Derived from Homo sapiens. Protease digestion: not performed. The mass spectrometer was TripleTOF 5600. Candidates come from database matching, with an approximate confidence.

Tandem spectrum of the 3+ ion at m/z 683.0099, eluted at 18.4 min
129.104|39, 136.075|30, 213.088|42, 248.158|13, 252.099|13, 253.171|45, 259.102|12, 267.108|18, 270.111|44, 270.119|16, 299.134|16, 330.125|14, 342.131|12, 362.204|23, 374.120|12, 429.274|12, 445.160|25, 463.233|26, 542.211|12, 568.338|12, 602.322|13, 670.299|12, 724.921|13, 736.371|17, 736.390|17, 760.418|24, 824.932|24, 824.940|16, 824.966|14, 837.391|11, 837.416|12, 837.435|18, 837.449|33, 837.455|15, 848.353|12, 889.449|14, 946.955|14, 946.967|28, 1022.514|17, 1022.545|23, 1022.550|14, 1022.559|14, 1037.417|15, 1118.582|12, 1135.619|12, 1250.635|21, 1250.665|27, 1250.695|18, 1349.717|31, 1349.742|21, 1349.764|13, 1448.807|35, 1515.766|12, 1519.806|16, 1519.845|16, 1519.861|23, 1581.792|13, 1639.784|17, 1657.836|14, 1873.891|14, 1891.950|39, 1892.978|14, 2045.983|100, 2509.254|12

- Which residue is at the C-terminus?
  Residue: lysine (K).

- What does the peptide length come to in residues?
  Its length is 20 residues.

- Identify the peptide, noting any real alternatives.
  GPDEEAVVDLGKTSSTVNTK
Posterior probability: 0.99

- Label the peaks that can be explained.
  {"b3": 270.11, "y1-H2O": 129.10, "y14": 1448.81, "y13": 1349.72, "y18 2+": 946.97, "y12": 1250.67, "DEEA internal": 445.16, "y15 2+": 760.42, "y3": 362.20, "y8": 837.44, "y7": 736.39, "y15": 1519.85, "y16 2+": 824.94, "y10": 1022.55, "y17 2+": 889.45, "y18": 1892.98, "y2": 248.16, "b3-H2O": 252.10, "PDEEA internal": 542.21, "y11": 1135.62, "DEE internal": 374.12, "PDE internal": 342.13}

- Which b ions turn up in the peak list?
  b3.

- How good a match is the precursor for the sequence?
  The calculated value is m/z 683.0112, and the resulting error is -1.9 ppm.